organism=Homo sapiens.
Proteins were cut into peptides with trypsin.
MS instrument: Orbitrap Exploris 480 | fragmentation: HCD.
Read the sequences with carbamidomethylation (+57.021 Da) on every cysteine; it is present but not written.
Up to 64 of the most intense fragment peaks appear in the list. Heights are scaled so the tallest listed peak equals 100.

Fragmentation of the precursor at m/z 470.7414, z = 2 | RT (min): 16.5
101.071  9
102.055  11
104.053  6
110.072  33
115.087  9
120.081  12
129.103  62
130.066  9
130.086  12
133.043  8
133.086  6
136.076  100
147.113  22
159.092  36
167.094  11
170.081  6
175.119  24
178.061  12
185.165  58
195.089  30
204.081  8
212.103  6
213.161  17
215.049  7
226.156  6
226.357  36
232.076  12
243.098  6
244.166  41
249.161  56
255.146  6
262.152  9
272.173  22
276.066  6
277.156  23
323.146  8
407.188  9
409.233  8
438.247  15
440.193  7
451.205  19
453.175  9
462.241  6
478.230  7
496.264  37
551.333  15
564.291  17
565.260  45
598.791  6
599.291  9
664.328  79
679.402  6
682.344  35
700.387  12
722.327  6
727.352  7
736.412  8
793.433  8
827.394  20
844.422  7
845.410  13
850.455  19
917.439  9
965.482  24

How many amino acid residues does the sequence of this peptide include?
Length: 8 residues.

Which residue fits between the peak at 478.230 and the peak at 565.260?
The observed gap, 87.030, agrees with the residue mass of serine (S), 87.032.

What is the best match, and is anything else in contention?
LYVSSESR
Estimated confidence: 0.99

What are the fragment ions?
102.055 [imm. E], 136.076 [imm. Y], 175.119 [y1], 249.161 [a2], 262.152 [y2], 277.156 [b2], 478.230 [y4], 565.260 [y5], 664.328 [y6], 827.394 [y7]

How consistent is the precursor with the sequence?
By calculation the m/z is 470.7404, which means an error of +2.2 ppm.

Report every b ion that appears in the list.
b2.

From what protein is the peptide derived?
Tyrosine-protein kinase ABL1 (ABL1, P00519), residues 184 to 191.

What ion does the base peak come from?
The peak at m/z 136.076 is imm. Y: the immonium ion of tyrosine.